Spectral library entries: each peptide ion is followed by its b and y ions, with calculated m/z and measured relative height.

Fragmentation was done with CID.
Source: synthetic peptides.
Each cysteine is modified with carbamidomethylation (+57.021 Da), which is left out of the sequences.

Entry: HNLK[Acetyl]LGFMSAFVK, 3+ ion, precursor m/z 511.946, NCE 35
• 246.18   400 = y2
• 268.15   500 = b4++
• 324.70   4099 = b5++
• 341.68   2700 = y6++
• 353.21   1500 = b6++
• 393.25   1000 = y3
• 415.22   4099 = y7++
• 426.74   10000 = b7++
• 443.73   5400 = y8++
• 464.29   1700 = y4
• 492.26   6699 = b8++
• 500.27   1300 = y9++
• 535.30   6001 = b4
• 551.32   8301 = y5
• 571.29   900 = b10++
• 644.83   1200 = b11++
• 648.38   4700 = b5
• 682.36   8599 = y6
• 694.36   3401 = b12++
• 705.40   2700 = b6
• 829.43   1100 = y7
• 852.47   2100 = b7
• 886.45   6299 = y8

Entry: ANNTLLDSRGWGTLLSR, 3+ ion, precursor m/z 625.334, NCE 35
• 186.09   380 = b2
• 262.15   253 = y2
• 295.19   127 = y5++
• 300.13   253 = b3
• 375.24   759 = y3
• 401.18   886 = b4
• 416.74   253 = y7++
• 445.25   127 = y8++
• 488.32   633 = y4
• 493.26   506 = b9++
• 514.26   1140 = b5
• 521.77   380 = b10++
• 523.30   506 = y9++
• 566.81   8735 = y10++
• 589.37   1266 = y5
• 614.81   2532 = b11++
• 643.32   506 = b12++
• 646.39   2913 = y6
• 680.87   8481 = y12++
• 693.84   506 = b13++
• 737.41   10000 = y13++
• 742.37   759 = b7
• 750.38   886 = b14++
• 787.94   6074 = y14++
• 806.93   506 = b15++
• 829.41   253 = b8
• 832.47   506 = y7
• 844.96   8354 = y15++
• 850.44   253 = b16++
• 889.49   1140 = y8
• 901.98   253 = y16++
• 1042.53   253 = b10

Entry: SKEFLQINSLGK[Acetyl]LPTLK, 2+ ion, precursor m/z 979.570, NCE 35
• 345.18   500 = b3
• 361.24   300 = y3
• 456.30   300 = y8++
• 458.30   6299 = y4
• 492.25   600 = b4
• 499.82   100 = y9++
• 524.28   200 = b9++
• 556.84   200 = y10++
• 571.38   2500 = y5
• 605.33   1400 = b5
• 609.33   200 = b11++
• 613.38   100 = y11++
• 677.41   300 = y12++
• 694.38   600 = b12++
• 733.39   1600 = b6
• 733.95   200 = y13++
• 741.49   1300 = y6
• 750.92   200 = b13++
• 798.51   5498 = y7
• 799.45   900 = b14++
• 807.48   4099 = y14++
• 846.47   4099 = b7
• 849.97   400 = b15++
• 872.01   200 = y15++
• 906.52   600 = b16++
• 911.59   1899 = y8
• 936.05   400 = y16++
• 960.51   1400 = b8
• 998.62   2600 = y9
• 1047.55   900 = b9
• 1112.67   8398 = y10
• 1160.63   2900 = b10
• 1217.65   900 = b11
• 1225.75   6099 = y11
• 1353.81   5000 = y12
• 1387.76   3000 = b12
• 1466.89   2300 = y13
• 1500.84   10000 = b13
• 1597.89   200 = b14
• 1613.96   1200 = y14
• 1698.94   400 = b15
• 1743.01   700 = y15
• 1812.03   200 = b16

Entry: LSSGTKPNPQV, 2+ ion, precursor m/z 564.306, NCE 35
• 201.12   1200 = b2
• 288.16   100 = b3
• 343.20   2400 = y3
• 345.18   200 = b4
• 392.22   300 = y7++
• 393.21   200 = b8++
• 441.74   500 = b9++
• 446.22   1300 = b5
• 457.24   300 = y4
• 464.25   3201 = y9++
• 505.77   10000 = b10++
• 507.76   2400 = y10++
• 554.29   3799 = y5
• 574.32   800 = b6
• 671.37   500 = b7
• 682.39   1600 = y6
• 783.44   600 = y7
• 785.42   3799 = b8
• 840.46   1200 = y8
• 882.47   500 = b9
• 927.49   3401 = y9
• 1010.53   200 = b10
• 1014.52   300 = y10

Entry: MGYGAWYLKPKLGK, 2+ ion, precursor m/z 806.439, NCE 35
• 317.22   1600 = y3
• 352.13   200 = b3
• 392.28   300 = y7++
• 409.15   400 = b4
• 445.31   600 = y4
• 473.81   500 = y8++
• 480.19   1300 = b5
• 535.76   700 = b9++
• 542.37   10000 = y5
• 566.85   1200 = y9++
• 584.29   200 = b10++
• 602.37   1000 = y10++
• 630.88   2100 = y11++
• 648.33   1300 = b11++
• 666.27   2500 = b6
• 670.46   6699 = y6
• 704.88   1700 = b12++
• 712.41   4800 = y12++
• 733.39   2200 = b13++
• 740.92   2100 = y13++
• 783.55   7700 = y7
• 829.33   2000 = b7
• 942.42   4099 = b8
• 946.61   7100 = y8
• 1070.51   3301 = b9
• 1132.69   6602 = y9
• 1167.57   400 = b10
• 1203.72   1100 = y10
• 1260.75   1200 = y11
• 1295.66   1000 = b11
• 1408.74   1400 = b12
• 1423.81   700 = y12
• 1465.77   600 = b13
• 1480.83   200 = y13

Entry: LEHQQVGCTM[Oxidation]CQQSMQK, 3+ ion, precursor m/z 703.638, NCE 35
• 275.17   1111 = y2
• 311.15   370 = y5++
• 318.66   370 = b5++
• 368.19   370 = b6++
• 375.18   247 = y6++
• 380.19   494 = b3
• 396.70   370 = b7++
• 406.21   1852 = y3
• 455.20   1235 = y7++
• 476.72   988 = b8++
• 493.24   7407 = y4
• 508.25   741 = b4
• 527.24   1357 = b9++
• 528.72   2593 = y8++
• 579.24   4075 = y9++
• 600.76   1482 = b10++
• 621.30   4814 = y5
• 636.31   2346 = b5
• 659.26   2593 = y10++
• 680.78   3950 = b11++
• 687.77   10000 = y11++
• 735.38   7407 = b6
• 737.30   3086 = y12++
• 744.81   2964 = b12++
• 749.36   1852 = y6
• 792.40   2346 = b7
• 801.33   1605 = y13++
• 808.83   6792 = b13++
• 852.35   2346 = b14++
• 865.36   864 = y14++
• 909.39   8271 = y7
• 917.87   5186 = b15++
• 933.89   864 = y15++
• 952.43   2593 = b8
• 981.90   9385 = b16++
• 998.41   247 = y16++
• 1053.48   1357 = b9
• 1056.43   1605 = y8
• 1157.47   864 = y9
• 1200.51   741 = b10
• 1317.51   123 = y10
• 1374.53   247 = y11

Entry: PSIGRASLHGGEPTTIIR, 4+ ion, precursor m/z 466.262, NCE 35
• 175.12   364 = y1
• 185.09   182 = b2
• 251.67   545 = y4++
• 288.20   1637 = y2
• 307.18   364 = b9+++
• 326.18   364 = b10+++
• 345.19   909 = b11+++
• 350.72   3455 = y6++
• 388.20   10000 = b12+++
• 401.29   2181 = y3
• 420.55   3455 = b13+++
• 427.57   182 = y12+++
• 451.25   3455 = y13+++
• 454.24   1273 = b14+++
• 488.77   182 = b10++
• 502.33   3818 = y4
• 503.28   1273 = y14+++
• 511.30   364 = b5
• 517.28   1091 = b11++
• 522.29   364 = y15+++
• 525.61   182 = b16+++
• 540.79   364 = y10++
• 559.98   1455 = y16+++
• 563.31   545 = b17+++
• 582.34   10000 = b6
• 589.00   909 = y17+++
• 603.38   909 = y5
• 630.33   728 = b13++
• 680.85   1637 = b14++
• 700.44   2000 = y6
• 731.38   909 = b15++
• 782.45   364 = b8

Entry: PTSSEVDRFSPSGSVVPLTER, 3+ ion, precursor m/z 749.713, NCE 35
• 286.14   200 = b3
• 308.18   500 = y5++
• 357.71   300 = y6++
• 373.17   100 = b4
• 405.21   200 = y3
• 436.71   200 = b8++
• 502.21   400 = b5
• 510.24   300 = b9++
• 518.29   300 = y4
• 553.76   1300 = b10++
• 571.31   4099 = y11++
• 601.28   400 = b6
• 602.29   500 = b11++
• 615.35   10000 = y5
• 645.80   1000 = b12++
• 674.31   900 = b13++
• 688.36   100 = y13++
• 714.41   5698 = y6
• 716.31   1000 = b7
• 717.83   1400 = b14++
• 766.41   1100 = y14++
• 767.36   2700 = b15++
• 813.48   1400 = y7
• 816.90   2700 = b16++
• 823.93   1500 = y15++
• 865.42   400 = b17++
• 872.41   400 = b8
• 873.46   2400 = y16++
• 900.51   1100 = y8
• 937.98   1400 = y17++
• 957.54   1300 = y9
• 972.49   700 = b19++
• 981.50   1899 = y18++
• 1019.48   900 = b9
• 1025.02   8799 = y19++
• 1037.01   200 = b20++
• 1044.57   800 = y10
• 1075.54   2600 = y20++
• 1106.51   3401 = b10
• 1141.62   1700 = y11
• 1228.65   200 = y12
• 1533.72   100 = b15
• 1632.79   100 = b16

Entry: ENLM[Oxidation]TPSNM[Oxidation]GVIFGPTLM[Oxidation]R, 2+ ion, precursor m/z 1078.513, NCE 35
• 322.15   200 = y2
• 357.18   200 = b3
• 435.24   300 = y3
• 504.21   300 = b4
• 536.29   200 = y4
• 605.26   800 = b5
• 627.32   1100 = y11++
• 633.34   2000 = y5
• 684.34   100 = y12++
• 690.36   8999 = y6
• 776.39   2600 = y14++
• 789.34   200 = b7
• 826.91   2000 = y15++
• 837.43   10000 = y7
• 900.43   1400 = y16++
• 903.39   300 = b8
• 950.51   9302 = y8
• 956.97   1801 = y17++
• 1013.99   200 = y18++
• 1049.58   600 = y9
• 1050.42   800 = b9
• 1106.60   2200 = y10
• 1107.44   1600 = b10
• 1206.51   1500 = b11
• 1253.64   1500 = y11
• 1319.60   1700 = b12
• 1367.68   900 = y12
• 1454.71   400 = y13
• 1466.67   1899 = b13
• 1523.69   500 = b14
• 1551.77   7002 = y14
• 1652.81   1400 = y15
• 1721.79   100 = b16
• 1799.85   100 = y16
• 1834.87   200 = b17
• 1981.91   200 = b18

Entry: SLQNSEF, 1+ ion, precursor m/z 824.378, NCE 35
• 295.13   200 = y2
• 329.18   400 = b3
• 382.16   200 = y3
• 443.22   1600 = b4
• 496.20   1500 = y4
• 530.26   3301 = b5
• 624.26   5698 = y5
• 659.30   10000 = b6

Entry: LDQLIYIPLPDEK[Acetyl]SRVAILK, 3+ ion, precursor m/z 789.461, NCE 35
• 357.18   600 = b3
• 470.26   900 = b4
• 583.34   1400 = b5
• 649.38   100 = y11++
• 746.41   700 = b6
• 754.45   4199 = y13++
• 810.99   2300 = y14++
• 859.49   700 = b7
• 892.52   10000 = y15++
• 949.06   4199 = y16++
• 1005.60   1400 = y17++
• 1127.15   100 = y19++